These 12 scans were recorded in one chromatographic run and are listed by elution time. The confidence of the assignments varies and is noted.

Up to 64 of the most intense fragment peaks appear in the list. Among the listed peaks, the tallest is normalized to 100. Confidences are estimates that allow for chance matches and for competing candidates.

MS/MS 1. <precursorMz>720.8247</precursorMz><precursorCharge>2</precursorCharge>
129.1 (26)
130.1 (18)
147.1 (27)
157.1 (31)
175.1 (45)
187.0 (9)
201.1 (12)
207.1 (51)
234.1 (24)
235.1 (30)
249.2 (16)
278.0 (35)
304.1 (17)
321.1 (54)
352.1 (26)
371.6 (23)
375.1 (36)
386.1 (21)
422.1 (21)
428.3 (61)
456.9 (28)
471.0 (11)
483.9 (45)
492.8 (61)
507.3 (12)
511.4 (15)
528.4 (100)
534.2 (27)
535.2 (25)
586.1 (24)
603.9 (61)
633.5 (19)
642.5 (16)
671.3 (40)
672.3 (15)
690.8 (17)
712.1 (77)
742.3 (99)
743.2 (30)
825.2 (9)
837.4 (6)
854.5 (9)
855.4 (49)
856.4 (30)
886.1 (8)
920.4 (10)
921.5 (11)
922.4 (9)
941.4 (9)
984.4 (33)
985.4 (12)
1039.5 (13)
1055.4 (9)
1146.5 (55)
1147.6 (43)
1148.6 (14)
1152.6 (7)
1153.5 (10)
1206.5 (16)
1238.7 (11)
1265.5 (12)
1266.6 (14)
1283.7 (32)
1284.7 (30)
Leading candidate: SFC[Trioxidation]AEIAHNVSSK [0.90]
Modifications: trioxidation on C3; Error: -0.2 ppm; Order not fixed by the main ion series: S1-F2
Marked peaks: 129.1 = y1-H2O; 147.1 = y1; 207.1 = a2; 234.1 = y2; 235.1 = b2; 304.1 = y3-NH3; 321.1 = y3; 371.6 = y7++; 386.1 = b3; 428.3 = y8++; 492.8 = y9++; 511.4 = b9++; 528.4 = y10++; 534.2 = y5; 586.1 = b5; 603.9 = y11++; 671.3 = y6; 672.3 = y6 isotope; 712.1 = p-H2O++; 742.3 = y7; 743.2 = y7 isotope; 837.4 = y8-H2O; 855.4 = y8; 856.4 = y8 isotope; 984.4 = y9; 985.4 = y9 isotope; 1055.4 = y10; 1206.5 = y11

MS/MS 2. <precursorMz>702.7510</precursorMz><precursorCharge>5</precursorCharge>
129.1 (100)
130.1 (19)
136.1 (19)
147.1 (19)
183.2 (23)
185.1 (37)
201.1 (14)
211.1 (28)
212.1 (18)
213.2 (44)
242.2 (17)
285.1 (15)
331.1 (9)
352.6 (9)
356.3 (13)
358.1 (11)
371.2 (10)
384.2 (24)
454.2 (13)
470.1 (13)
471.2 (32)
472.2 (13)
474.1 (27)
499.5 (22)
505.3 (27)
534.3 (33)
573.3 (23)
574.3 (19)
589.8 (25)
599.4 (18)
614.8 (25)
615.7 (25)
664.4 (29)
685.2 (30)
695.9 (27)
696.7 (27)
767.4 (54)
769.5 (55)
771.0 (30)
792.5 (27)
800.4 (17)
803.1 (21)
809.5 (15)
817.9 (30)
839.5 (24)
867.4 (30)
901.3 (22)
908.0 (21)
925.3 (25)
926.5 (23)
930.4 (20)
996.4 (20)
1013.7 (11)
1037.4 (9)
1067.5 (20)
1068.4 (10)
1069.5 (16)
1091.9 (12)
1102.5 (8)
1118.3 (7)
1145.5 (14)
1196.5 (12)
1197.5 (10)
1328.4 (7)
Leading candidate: VLLKEGANIEDHNENGHTPLMEAASAGHVEVAR as its M+1 isotope [0.85]
Modifications: none; Order not fixed by the main ion series: V1-L2, L3-K4, E5-G16, H17-T18, P19-L20, E22-A23, S25-A26, G27-H28, E30-R33
Marked peaks: 185.1 = a2; 213.2 = b2; 384.2 = y7++; 454.2 = b4; 474.1 = y4; 534.3 = b10++ or y11++; 573.3 = y5; 664.4 = y13++; 767.4 = y7; 769.5 = y15++; 867.4 = b16++; 925.3 = y9; 996.4 = y10; 1067.5 = y11 or b10; 1091.9 = b20++; 1196.5 = y12; 1197.5 = y12 isotope

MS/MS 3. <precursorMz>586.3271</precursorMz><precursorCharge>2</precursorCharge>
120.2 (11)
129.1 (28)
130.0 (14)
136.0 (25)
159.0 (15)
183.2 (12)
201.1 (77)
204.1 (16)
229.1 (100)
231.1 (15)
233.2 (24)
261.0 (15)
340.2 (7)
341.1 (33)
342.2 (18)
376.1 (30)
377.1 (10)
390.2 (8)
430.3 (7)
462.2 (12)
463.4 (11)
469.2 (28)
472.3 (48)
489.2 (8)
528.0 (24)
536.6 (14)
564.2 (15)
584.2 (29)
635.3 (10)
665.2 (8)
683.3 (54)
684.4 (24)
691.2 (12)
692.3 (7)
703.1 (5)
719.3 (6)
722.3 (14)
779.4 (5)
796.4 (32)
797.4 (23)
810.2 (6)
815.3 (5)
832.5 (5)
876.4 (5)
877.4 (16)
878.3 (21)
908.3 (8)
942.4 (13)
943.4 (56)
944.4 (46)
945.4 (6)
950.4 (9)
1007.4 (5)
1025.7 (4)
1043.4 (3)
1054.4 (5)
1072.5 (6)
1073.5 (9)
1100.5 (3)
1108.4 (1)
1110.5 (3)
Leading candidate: VEFLVDKHGK [0.99]
Modifications: none; Error: -0.1 ppm; Order not fixed by the main ion series: none
Marked peaks: 120.2 = Imm-F; 201.1 = a2; 204.1 = y2; 229.1 = b2; 341.1 = y3; 376.1 = b3; 377.1 = b3 isotope; 469.2 = y4; 472.3 = y8++; 489.2 = b4; 584.2 = y5; 665.2 = y6-H2O; 683.3 = y6; 684.4 = y6 isotope; 779.4 = y7-NH3; 796.4 = y7; 943.4 = y8; 950.4 = b8-H2O; 1007.4 = b9-H2O; 1025.7 = b9; 1054.4 = y9-H2O; 1072.5 = y9

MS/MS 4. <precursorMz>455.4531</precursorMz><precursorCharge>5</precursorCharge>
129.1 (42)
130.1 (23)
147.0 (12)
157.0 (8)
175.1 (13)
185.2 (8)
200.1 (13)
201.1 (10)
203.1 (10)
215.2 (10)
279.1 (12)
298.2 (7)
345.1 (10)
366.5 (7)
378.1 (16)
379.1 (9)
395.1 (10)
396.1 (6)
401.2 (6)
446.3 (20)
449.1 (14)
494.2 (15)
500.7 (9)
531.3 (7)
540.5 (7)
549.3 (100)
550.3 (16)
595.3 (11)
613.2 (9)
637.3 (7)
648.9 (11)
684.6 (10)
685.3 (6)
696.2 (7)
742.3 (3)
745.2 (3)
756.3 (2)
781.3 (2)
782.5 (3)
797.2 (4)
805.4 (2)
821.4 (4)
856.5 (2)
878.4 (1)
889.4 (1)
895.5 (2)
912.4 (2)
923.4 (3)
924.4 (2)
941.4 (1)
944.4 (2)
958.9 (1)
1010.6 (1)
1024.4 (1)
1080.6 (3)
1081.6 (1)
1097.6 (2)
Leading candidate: M[Oxidation]MVAITELAAKPAKFPRPER as its M+1 isotope [0.65]; MM[Oxidation]VAITELAAKPAKFPRPER as its M+1 isotope [0.30]
The doubt is over which residue is modified.
Marked peaks for the first candidate: 157.0 = y1-H2O; 175.1 = y1; 279.1 = b2; 378.1 = b3; 401.2 = y3; 449.1 = b4; 500.7 = y8++; 549.3 = y9++; 613.2 = y10++; 648.9 = y11++; 684.6 = y12++; 1080.6 = y9-NH3; 1081.6 = y9-NH3 isotope; 1097.6 = y9

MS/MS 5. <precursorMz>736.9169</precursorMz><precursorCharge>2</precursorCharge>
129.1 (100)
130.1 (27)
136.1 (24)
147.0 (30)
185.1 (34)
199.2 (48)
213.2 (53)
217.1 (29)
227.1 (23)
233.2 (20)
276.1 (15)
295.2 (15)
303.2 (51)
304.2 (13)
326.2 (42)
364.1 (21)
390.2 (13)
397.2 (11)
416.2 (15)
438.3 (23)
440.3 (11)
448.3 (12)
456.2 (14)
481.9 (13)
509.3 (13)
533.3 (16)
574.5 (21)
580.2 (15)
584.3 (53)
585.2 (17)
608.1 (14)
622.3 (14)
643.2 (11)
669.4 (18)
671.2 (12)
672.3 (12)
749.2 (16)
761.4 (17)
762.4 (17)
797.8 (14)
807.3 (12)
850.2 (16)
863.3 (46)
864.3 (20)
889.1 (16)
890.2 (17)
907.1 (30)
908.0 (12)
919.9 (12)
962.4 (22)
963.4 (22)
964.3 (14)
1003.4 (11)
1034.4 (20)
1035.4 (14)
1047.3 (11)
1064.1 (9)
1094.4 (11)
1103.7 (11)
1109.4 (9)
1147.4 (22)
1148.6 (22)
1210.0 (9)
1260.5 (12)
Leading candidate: LVILANNC[Trioxidation]PALRK [0.80]
Marked peaks: 129.1 = y1-H2O; 147.0 = y1; 185.1 = a2; 213.2 = b2; 303.2 = y2; 326.2 = b3; 416.2 = y3; 584.3 = y5; 585.2 = y5 isotope; 963.4 = y8; 964.3 = y8 isotope; 1034.4 = y9; 1035.4 = y9 isotope; 1147.4 = y10; 1260.5 = y11

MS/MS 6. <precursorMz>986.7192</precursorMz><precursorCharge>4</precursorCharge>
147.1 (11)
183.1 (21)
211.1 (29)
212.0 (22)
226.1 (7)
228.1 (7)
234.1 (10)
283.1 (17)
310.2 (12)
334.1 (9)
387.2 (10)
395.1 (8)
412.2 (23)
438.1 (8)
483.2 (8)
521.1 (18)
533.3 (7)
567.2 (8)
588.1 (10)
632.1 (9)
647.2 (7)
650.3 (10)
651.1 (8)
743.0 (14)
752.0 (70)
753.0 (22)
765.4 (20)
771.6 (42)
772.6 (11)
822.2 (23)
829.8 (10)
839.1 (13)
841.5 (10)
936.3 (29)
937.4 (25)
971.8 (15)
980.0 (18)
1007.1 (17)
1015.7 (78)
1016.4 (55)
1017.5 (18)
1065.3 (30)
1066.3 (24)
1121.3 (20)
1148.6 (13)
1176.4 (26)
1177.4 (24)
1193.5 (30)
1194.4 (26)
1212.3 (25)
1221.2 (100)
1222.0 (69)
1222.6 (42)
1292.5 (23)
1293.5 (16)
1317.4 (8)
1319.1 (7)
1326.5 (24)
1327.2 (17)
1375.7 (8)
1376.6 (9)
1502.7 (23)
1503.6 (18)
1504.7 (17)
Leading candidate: EFGVQIKFPDREETPQGAPNAEPLVQEN[Deamidated]GDEGTESK [0.75]; EFGVQIKFPDREETPQGAPNAEPLVQ[Deamidated]ENGDEGTESK [0.10]; EFGVQIKFPDREETPQGAPNAEPLVQENGDEGTESK as its M+1 isotope [0.10]
Marked peaks for the first candidate: 147.1 = y1; 234.1 = y2; 334.1 = b3; 521.1 = y5; 533.3 = a5; 647.2 = y12++; 650.3 = y6; 765.4 = y7; 771.6 = b21+++; 822.2 = y8; 839.1 = b14++; 980.0 = b17++; 1015.7 = b18++; 1121.3 = b20++; 1212.3 = b22-H2O++; 1221.2 = b22++; 1326.5 = b24++; 1375.7 = b25++

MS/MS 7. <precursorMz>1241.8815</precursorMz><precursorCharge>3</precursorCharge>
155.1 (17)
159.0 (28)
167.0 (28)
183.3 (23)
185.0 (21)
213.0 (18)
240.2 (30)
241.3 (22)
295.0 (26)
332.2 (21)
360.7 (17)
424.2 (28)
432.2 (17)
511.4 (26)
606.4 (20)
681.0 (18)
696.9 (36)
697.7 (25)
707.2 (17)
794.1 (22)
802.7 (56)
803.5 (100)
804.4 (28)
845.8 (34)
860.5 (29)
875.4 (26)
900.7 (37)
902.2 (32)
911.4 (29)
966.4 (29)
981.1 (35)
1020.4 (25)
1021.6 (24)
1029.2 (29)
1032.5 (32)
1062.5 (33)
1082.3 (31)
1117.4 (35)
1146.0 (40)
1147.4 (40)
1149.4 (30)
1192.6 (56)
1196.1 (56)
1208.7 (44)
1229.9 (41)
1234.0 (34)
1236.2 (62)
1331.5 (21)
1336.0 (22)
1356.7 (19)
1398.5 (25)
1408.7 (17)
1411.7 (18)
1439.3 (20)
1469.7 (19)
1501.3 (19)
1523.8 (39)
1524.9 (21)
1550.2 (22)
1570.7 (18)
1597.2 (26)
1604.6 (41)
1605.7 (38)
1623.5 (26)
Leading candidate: SAAGHSLSISTDETDDWETDPDFVNDIDEKEQR as its M+1 isotope [0.90]
Modifications: none; Order not fixed by the main ion series: S1-H5, S8-S10, T11-E13, T14-D20, P21-D22, F23-N25, D26-K30, E31-R33
Marked peaks: 213.0 = b5++ or b3-NH3; 424.2 = b5; 432.2 = y3; 511.4 = b6; 606.4 = b7-H2O; 696.9 = y11++; 911.4 = b10; 966.4 = y16-H2O++; 1032.5 = y8; 1234.0 = y20++; 1550.2 = y26++; 1604.6 = y13; 1605.7 = y13 isotope

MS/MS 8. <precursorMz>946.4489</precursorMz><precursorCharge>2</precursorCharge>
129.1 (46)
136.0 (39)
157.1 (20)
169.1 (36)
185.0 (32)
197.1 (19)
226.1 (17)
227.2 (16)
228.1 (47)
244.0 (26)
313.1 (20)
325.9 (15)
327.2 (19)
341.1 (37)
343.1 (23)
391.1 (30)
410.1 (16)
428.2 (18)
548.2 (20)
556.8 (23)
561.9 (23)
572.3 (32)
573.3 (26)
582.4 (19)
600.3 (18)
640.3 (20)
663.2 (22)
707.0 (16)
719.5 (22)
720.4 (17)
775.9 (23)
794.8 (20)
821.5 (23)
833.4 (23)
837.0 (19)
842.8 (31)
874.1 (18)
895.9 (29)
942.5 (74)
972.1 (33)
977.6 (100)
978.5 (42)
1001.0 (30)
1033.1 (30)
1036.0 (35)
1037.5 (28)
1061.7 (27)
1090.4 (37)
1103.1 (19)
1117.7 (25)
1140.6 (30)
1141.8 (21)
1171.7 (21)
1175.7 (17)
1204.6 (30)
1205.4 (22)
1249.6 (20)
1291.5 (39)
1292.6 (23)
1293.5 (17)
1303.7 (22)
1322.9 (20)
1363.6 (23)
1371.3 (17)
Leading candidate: SPAGDTASNLGSAVDELMR as its M+1 isotope [0.99]
Modifications: none; Order not fixed by the main ion series: S1-P2, A3-G4, T6-A7, G11-S12, A13-V14, E16-R19
Marked peaks: 157.1 = a2 or y1-H2O; 185.0 = b2; 228.1 = a3; 313.1 = b4; 410.1 = b5-H2O; 428.2 = b5; 548.2 = y4; 600.3 = b7; 663.2 = y5; 833.4 = y7; 977.6 = y9; 978.5 = y9 isotope; 1090.4 = y10; 1204.6 = y11; 1205.4 = y11 isotope; 1291.5 = y12; 1292.6 = y12 isotope

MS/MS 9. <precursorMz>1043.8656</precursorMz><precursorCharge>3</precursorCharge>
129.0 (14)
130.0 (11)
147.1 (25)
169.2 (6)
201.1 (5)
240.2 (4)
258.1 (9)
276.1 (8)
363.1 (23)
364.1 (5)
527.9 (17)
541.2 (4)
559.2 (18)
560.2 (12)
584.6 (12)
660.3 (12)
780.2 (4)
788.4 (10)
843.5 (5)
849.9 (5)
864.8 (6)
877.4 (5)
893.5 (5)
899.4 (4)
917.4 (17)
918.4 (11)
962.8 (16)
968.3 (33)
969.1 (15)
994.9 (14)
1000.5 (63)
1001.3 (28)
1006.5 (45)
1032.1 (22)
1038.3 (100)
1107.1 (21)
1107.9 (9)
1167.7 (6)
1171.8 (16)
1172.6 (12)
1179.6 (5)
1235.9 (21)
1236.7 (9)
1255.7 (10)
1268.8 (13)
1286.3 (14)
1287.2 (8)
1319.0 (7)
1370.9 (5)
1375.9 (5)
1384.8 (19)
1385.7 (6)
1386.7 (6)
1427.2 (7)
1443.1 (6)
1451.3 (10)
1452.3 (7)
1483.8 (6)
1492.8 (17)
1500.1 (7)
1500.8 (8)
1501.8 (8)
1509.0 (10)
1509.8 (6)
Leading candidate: M[Oxidation]PCT[Dehydrated]EDYLSLILNRLCVLHEKTPVSEK [0.30]; M[Oxidation]PCTEDYLS[Dehydrated]LILNRLCVLHEKTPVSEK [0.25]; M[Oxidation]PCTED[Dehydrated]YLSLILNRLCVLHEKTPVSEK [0.15]; M[Oxidation]PCTE[Dehydrated]DYLSLILNRLCVLHEKTPVSEK [0.10]
The doubt is over which residue is modified.
Marked peaks for the first candidate: 129.0 = y1-H2O; 147.1 = y1; 258.1 = y2-H2O; 276.1 = y2; 363.1 = y3; 364.1 = y3 isotope; 527.9 = y9++; 541.2 = y5-H2O; 559.2 = y5; 660.3 = y6; 788.4 = y7; 877.4 = y15++; 899.4 = y8-H2O; 917.4 = y8; 918.4 = y8 isotope; 962.8 = y25+++; 994.9 = y26+++; 1038.3 = b9; 1107.1 = b19++; 1167.7 = y10; 1171.8 = b20++; 1235.9 = b21++; 1286.3 = b22++; 1443.1 = y25++

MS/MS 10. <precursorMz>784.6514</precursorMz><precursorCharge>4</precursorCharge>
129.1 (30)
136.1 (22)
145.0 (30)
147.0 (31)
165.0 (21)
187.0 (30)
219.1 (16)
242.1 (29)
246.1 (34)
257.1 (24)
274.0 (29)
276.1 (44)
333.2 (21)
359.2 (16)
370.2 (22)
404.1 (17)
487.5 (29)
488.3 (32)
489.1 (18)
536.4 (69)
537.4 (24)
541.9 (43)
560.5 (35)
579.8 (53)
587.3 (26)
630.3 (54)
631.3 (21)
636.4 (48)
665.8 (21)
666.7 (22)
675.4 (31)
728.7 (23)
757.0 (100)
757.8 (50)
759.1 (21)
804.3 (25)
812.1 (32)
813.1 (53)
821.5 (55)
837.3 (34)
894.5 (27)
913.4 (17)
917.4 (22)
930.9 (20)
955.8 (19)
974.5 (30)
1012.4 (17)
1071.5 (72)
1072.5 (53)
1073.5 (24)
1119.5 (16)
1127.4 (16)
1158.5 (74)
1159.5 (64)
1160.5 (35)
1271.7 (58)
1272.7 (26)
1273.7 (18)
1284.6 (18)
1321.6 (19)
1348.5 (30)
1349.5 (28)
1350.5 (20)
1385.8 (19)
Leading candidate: not identified

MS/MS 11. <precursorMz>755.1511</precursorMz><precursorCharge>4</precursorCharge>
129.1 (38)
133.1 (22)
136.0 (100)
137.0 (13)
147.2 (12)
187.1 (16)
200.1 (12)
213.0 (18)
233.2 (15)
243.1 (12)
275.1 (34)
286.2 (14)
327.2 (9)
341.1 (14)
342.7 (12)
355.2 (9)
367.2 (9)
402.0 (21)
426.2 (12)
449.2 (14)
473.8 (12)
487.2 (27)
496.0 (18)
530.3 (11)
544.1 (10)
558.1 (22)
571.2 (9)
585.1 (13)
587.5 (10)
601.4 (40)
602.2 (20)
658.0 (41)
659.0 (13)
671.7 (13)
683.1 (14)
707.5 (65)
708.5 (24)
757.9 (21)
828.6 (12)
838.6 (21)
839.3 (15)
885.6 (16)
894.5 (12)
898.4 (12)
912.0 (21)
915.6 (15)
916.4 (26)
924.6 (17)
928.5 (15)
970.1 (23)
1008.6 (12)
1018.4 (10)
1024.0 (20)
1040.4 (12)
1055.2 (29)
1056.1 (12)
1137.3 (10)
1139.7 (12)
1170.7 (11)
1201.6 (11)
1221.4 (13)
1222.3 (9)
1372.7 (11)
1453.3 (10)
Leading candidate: YDPSIGIYGLDFYVVLGRPGFSIPDKK as its M+1 isotope [0.90]
Modifications: none; Order not fixed by the main ion series: Y1-I5, G6-I7, Y8-D11, Y13-V14, G17-I23, P24-D25
Marked peaks: 129.1 = y1-H2O; 136.0 = Imm-Y; 147.2 = y1; 275.1 = y2; 487.2 = y4; 601.4 = y11++; 658.0 = y12++; 707.5 = y13++; 757.9 = y20+++; 838.6 = y15++; 912.0 = y16++; 1201.6 = y11; 1221.4 = y22++

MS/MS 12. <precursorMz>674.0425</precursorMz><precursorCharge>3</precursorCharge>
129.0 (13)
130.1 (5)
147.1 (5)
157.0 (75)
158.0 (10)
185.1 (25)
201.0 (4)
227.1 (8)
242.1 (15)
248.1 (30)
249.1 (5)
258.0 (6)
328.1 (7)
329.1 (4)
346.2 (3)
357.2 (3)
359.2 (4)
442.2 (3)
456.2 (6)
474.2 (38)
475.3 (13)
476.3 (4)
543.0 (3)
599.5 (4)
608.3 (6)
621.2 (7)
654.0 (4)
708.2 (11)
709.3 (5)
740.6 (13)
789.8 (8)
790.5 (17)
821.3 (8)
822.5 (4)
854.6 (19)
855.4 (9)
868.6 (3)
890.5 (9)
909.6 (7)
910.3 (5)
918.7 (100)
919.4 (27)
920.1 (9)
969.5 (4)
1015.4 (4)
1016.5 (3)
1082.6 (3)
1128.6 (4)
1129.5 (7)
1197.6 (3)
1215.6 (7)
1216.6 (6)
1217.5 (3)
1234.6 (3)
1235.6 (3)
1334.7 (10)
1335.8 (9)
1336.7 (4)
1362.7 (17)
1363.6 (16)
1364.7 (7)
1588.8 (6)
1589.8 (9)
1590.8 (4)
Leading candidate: ALGAEVLERLFLSFPQ[Deamidated]TK [0.98]
Modifications: deamidation on Q16; Error: +0.8 ppm; Order not fixed by the main ion series: A1-L2, L7-F11, P15-Q16
Marked peaks: 129.0 = y1-H2O; 147.1 = y1; 157.0 = a2; 185.1 = b2; 242.1 = b3; 248.1 = y2; 442.2 = b5; 474.2 = y4; 475.3 = y4 isotope; 621.2 = y5; 708.2 = y6; 709.3 = y6 isotope; 740.6 = y12++; 789.8 = y13++; 821.3 = y7; 854.6 = y14++; 918.7 = y16++

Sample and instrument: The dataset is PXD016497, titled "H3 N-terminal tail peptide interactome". Organism: Xenopus laevis. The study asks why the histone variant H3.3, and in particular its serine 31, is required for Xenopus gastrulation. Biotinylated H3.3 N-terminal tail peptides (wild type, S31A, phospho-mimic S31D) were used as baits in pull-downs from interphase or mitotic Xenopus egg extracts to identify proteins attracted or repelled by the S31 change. The sample: material: egg extract; extract: biotinylated H3.3 N-terminal tail peptide pull-down, streptavidin beads. Proteolysis was carried out with trypsin. Run on Orbitrap Fusion, fragmented with HCD. The fragment scans are low resolution (about ±0.5 m/z).